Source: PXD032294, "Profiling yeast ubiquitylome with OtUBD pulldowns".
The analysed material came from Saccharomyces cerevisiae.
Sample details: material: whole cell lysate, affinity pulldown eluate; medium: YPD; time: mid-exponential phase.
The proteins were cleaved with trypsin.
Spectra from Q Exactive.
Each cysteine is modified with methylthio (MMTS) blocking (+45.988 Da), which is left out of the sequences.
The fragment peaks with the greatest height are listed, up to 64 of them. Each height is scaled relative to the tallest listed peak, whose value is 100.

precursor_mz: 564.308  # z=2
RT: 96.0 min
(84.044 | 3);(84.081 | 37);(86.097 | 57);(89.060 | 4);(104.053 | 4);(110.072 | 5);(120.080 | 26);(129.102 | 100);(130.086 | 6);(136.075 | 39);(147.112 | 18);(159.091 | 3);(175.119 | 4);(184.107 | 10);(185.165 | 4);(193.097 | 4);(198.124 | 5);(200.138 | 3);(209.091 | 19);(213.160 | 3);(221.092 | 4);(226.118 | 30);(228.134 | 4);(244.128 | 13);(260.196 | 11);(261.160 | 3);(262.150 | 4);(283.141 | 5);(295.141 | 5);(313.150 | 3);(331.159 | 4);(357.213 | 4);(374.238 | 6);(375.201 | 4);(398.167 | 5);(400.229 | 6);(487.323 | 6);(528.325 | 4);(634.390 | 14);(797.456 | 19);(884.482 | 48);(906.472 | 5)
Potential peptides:
- DKSYFLNLK (prob. 0.99)
PTMs: none
Formula: C53H82N12O15
Matched intensity: 82%
Backbone bonds with an ion: 7 of 8
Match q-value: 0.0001
Protein's organism: Saccharomyces cerevisiae
Precursor neutral mass: 1126.601 Da
Peak annotations:
129.102: y1-H2O
86.097: immonium L/I
884.482: y7
136.075: immonium Y
84.081: immonium K-NH3
226.118: b2-H2O
120.080: immonium F
797.456: y6
147.112: y1
634.390: y5
244.128: b2
260.196: y2
130.086: y1-NH3
374.238: y3
487.323: y4
398.167: SYF internal
228.134: LN internal
331.159: b3
375.201: FLN internal
357.213: y3-NH3
313.150: b3-H2O
261.160: FL internal
200.138: LN-CO internal